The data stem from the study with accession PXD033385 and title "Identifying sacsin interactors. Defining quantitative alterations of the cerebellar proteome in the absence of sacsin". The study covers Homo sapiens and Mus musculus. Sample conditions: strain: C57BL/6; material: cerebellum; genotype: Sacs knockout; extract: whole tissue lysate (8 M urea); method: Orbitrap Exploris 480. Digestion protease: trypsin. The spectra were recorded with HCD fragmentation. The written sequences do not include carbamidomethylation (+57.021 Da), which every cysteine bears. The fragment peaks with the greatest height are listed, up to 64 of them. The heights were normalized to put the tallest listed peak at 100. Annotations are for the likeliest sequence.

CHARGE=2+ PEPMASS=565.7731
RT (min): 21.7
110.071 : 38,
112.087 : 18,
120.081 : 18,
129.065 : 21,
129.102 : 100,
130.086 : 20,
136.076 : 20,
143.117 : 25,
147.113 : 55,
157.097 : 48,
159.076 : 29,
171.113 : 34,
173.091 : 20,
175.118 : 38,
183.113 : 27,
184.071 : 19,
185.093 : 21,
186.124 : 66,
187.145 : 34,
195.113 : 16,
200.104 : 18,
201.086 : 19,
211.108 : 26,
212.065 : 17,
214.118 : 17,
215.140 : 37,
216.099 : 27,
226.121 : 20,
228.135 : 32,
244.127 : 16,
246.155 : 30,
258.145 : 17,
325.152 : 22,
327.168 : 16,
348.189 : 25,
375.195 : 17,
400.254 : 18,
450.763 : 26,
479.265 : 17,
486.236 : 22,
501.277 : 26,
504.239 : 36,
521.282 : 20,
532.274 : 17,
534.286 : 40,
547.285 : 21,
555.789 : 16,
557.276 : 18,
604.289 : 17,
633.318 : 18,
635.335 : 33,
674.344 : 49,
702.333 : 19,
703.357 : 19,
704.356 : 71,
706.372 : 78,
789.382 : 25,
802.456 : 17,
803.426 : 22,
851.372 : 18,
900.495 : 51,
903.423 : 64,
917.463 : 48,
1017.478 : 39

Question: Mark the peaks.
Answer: y1 = 175.118; y2 = 246.155; y3 = 375.195; y4 = 504.239; y6 = 674.344; y7 = 789.382; y8 = 903.423; y9 = 1017.478; b2 = 228.135; y4-H2O = 486.236; b2-NH3 = 211.108; b3-NH3 = 325.152; imm R-NH3 = 112.087

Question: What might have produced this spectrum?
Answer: LNNDGLEEAR, probability 0.99

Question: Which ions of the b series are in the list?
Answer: b2.